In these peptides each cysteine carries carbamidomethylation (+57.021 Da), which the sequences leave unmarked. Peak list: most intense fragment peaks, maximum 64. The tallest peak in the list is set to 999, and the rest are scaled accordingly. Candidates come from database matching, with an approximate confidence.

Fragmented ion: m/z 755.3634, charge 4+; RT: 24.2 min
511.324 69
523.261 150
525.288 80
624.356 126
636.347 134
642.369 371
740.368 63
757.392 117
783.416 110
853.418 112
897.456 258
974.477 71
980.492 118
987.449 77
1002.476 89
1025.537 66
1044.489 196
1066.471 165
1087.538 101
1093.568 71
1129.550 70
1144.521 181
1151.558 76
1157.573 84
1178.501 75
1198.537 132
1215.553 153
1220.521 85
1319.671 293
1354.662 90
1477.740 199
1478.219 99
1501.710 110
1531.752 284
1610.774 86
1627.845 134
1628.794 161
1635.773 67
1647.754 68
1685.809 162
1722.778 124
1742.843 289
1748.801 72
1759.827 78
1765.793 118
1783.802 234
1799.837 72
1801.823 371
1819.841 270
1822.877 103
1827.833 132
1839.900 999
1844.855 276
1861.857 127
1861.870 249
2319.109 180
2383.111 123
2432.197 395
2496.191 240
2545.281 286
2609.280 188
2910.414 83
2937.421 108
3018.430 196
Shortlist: no peptide assigned
Precursor neutral mass: 3017.424 Da

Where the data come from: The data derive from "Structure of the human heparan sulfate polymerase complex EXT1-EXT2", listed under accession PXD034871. This one is from Homo sapiens. Sample conditions: strain: FreeStyle 293-F; material: purified recombinant protein complex (EXT1-EXT2); genotype: co-expression of N-terminally truncated EXT1 and EXT2 (His-tagged, secreted); extract: in-gel trypsin digest. Cleaved with trypsin. The measurements were made on Q Exactive.